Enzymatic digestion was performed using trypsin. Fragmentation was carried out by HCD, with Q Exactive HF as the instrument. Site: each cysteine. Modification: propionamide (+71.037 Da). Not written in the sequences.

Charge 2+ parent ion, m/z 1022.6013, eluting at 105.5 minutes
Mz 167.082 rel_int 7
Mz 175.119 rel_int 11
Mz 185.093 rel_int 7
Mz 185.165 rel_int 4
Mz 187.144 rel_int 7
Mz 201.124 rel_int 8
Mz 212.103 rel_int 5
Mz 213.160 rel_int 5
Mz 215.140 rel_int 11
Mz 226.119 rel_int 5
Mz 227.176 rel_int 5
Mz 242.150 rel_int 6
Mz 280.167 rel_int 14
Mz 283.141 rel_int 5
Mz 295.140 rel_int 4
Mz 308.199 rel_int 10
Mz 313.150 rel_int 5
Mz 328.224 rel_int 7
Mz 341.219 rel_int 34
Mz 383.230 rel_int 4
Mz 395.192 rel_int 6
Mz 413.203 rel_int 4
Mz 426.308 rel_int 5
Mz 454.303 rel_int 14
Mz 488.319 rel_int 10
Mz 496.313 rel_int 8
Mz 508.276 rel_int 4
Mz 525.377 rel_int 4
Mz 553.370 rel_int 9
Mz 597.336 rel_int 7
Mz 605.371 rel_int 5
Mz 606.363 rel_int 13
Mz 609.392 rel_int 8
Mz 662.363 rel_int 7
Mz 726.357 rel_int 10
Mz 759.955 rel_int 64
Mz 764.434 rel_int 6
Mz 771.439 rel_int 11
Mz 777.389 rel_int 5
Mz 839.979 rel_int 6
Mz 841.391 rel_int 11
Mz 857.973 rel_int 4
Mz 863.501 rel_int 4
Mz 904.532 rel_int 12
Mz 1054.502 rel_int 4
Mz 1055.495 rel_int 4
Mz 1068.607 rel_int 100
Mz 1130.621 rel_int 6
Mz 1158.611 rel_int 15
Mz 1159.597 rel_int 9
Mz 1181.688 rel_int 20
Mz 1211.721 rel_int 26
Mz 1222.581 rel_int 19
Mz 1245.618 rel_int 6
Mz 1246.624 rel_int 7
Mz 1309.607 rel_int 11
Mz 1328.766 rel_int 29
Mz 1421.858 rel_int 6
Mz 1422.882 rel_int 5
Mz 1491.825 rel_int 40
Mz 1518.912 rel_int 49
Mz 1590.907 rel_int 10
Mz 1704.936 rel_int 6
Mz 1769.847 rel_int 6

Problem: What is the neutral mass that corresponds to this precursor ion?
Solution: M = (m/z − 1.00728) × 2 = 2043.188 Da.

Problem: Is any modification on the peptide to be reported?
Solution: No modification to report.

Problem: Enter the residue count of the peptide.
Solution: The peptide has 18 residues.

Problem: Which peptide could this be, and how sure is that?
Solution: LVQLVYFLPSLPADLLSR
Confidence in the match: very high, 99%

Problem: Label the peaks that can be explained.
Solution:
175.119  y1
488.319  y4
771.439  y7
1068.607  y10
1181.688  y11
1328.766  y12
1491.825  y13
1590.907  y14
213.160  b2
341.219  b3
454.303  b4
553.370  b5
863.501  b7
185.165  a2
426.308  a4
525.377  a5

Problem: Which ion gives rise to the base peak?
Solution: Identity of m/z 1068.607: y10 - the last 10 residues (PSLPADLLSR), charge 1+.

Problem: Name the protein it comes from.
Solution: Testis-expressed protein 10 (TEX10, Q9NXF1), residues 618 to 635.

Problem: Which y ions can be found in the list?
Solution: y1, y4, y7, y10, y11, y12, y13 and y14.

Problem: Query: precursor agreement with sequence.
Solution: Taking 1022.5957 as the calculated m/z, the error equals +5.5 ppm.